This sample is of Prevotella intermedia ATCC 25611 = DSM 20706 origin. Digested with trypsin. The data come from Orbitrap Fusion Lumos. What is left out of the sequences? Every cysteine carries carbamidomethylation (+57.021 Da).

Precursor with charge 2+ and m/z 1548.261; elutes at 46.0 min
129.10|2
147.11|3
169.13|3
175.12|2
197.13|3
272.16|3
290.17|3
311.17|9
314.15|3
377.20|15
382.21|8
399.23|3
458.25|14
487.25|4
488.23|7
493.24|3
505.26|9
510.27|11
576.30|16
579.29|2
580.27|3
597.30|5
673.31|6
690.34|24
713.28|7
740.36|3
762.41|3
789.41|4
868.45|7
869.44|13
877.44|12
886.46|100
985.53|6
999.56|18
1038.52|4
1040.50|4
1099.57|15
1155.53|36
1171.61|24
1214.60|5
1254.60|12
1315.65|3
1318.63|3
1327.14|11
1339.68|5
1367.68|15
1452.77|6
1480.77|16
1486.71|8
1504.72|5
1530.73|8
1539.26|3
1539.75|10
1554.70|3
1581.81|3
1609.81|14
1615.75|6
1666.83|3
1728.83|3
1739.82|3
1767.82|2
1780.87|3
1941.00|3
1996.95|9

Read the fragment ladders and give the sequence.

Precursor m/z = 1548.261, charge = 2+, neutral mass = 3094.507 Da.

y ions read from the C-terminal end; the starting point is water plus a proton (19.018):
y1 147.11: +128.09 = K
y2 290.17: +143.06 = E(+14.02)
y3 377.20: +87.03 = S
y4 505.26: +128.06 = Q
y5 576.30: +71.04 = A
y6 690.34: +114.04 = N
y7 789.41: +99.07 = V
y8 886.46: +97.05 = P
y9 985.53: +99.07 = V
y10 1099.57: +114.04 = N
y11 1214.60: +115.03 = D
y12 1315.65: +101.05 = T
y14 1486.71: +171.06 = a gap that could be G + N
y15 1615.75: +129.04 = E
y16 1728.83: +113.08 = L/I
y18 1941.00: +212.17 = a gap that could be L/I + V
Delta mass, final y ion to intact peptide (MH+): 1154.51 = an unread stretch

For the b series, read from the N-terminus and start from a proton (1.007):
b(n) 762.41: +761.40 = an unread stretch
b(n) 877.44: +115.03 = D
b(n) 1040.50: +163.06 = Y
b(n) 1155.53: +115.03 = D
b(n) 1254.60: +99.07 = V
b(n) 1367.68: +113.08 = L/I
b(n) 1480.77: +113.09 = L/I
b(n) 1609.81: +129.04 = E
b(n) 1666.83: +57.02 = G
b(n) 1780.87: +114.04 = N
b(n) 1996.95: +216.08 = a gap that could be D + T, or E + S

Partial sequence: [761.40 Da]DYDVLLEGNTDNVPVNAQSE(me)K. L is written for L/I.

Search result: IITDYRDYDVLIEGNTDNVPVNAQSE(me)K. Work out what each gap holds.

- IITDYR: calculated 761.407, observed 761.40
The peptide's calculated mass is 3094.509 Da.

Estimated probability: 0.90
Fragment annotation: y(1)-H2O at 129.10, y(1) at 147.11, internal-VP-CO at 169.13, internal-VP at 197.13, y(2)-H2O at 272.16, y(2) at 290.17, internal-NVP at 311.17, internal-NAQ at 314.15, y(3) at 377.20, internal-PVNA at 382.21, y(4)-H2O at 487.25, y(4)-NH3 at 488.23, y(4) at 505.26, internal-PVNAQ at 510.27, y(5) at 576.30, internal-PVNAQS at 597.30, y(6)-NH3 at 673.31, y(6) at 690.34, b(6) at 762.41, y(7) at 789.41, y(8)-H2O at 868.45, y(8)-NH3 at 869.44, b(7) at 877.44, y(8) at 886.46, y(9) at 985.53, b(8) at 1040.50, y(10) at 1099.57, b(9) at 1155.53, y(11) at 1214.60, b(10) at 1254.60, y(12) at 1315.65, y(23)-NH3(2+) at 1318.63, y(23)(2+) at 1327.14, a(11) at 1339.68, b(11) at 1367.68, a(12) at 1452.77, b(12) at 1480.77, y(14) at 1486.71, precursor-H2O(2+) at 1539.26, precursor-NH3(2+) at 1539.75, a(13) at 1581.81, b(13) at 1609.81, y(15) at 1615.75, b(14) at 1666.83, y(16) at 1728.83, b(15) at 1780.87, y(18) at 1941.00, b(17) at 1996.95